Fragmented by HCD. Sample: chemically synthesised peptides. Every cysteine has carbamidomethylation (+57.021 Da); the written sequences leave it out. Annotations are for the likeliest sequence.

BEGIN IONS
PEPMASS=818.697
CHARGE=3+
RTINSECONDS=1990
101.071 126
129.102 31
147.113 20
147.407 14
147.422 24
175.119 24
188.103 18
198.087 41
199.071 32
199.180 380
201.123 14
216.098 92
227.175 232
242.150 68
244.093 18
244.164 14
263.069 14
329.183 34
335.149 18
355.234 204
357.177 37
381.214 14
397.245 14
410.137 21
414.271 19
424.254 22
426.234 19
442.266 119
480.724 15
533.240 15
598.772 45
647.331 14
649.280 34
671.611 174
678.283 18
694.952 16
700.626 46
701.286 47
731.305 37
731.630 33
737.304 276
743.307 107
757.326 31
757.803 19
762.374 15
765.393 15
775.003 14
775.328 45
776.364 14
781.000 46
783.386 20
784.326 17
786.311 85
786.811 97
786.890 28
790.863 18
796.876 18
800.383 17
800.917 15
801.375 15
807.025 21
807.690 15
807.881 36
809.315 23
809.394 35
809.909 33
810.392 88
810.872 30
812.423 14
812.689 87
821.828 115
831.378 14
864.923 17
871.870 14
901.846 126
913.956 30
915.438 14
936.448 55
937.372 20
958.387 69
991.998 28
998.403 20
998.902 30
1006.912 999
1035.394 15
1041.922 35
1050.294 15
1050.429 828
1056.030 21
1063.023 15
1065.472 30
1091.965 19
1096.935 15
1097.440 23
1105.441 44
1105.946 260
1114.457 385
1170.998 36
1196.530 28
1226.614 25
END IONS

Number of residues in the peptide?
Peptide length = 20 residues.

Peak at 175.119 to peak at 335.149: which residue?
The gap comes to 160.030. The residue that fits is cysteine (C) with carbamidomethylation, residue mass 160.031.

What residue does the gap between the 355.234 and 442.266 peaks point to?
The separation is 87.032, consistent with serine (S) at residue mass 87.032.

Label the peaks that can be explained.
y(16)++ (1006.912); y(17)++ (1050.429); y(18)++ (1114.457); a(2) (199.180); y(18)-NH3++ (1105.946); b(2) (227.175); b(3) (355.234); imm(Q) (101.071); y(14)++ (901.846); b(4) (442.266); y(13)++ (821.828); y(18)+++ (743.307); y(12)++ isotope (786.811); int QS (216.098); p-H2O+++ (812.689); y(12)++ (786.311); y(15)++ (958.387); int LQ (242.150); y(17)+++ (700.626); y(19)+++ (781.000); int QS-H2O (198.087); y(19)++ (1170.998); y(17)-NH3++ (1041.922); int LQS (329.183); y(7) (1065.472); y(16)-NH3++ isotope (998.902); y(1) (175.119); y(5) (809.315); b(4)-H2O (424.254); y(16)-NH3++ (998.403); y(6) (937.372); a(4) (414.271); y(11)++ (757.803); int LQSP (426.234); int QS-CO (188.103); y(2) (335.149); y(7)++ (533.240)

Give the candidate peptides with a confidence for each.
LLQSPLCAGCSSDKQQCWCR
Conf.: 0.99
Other contenders: none found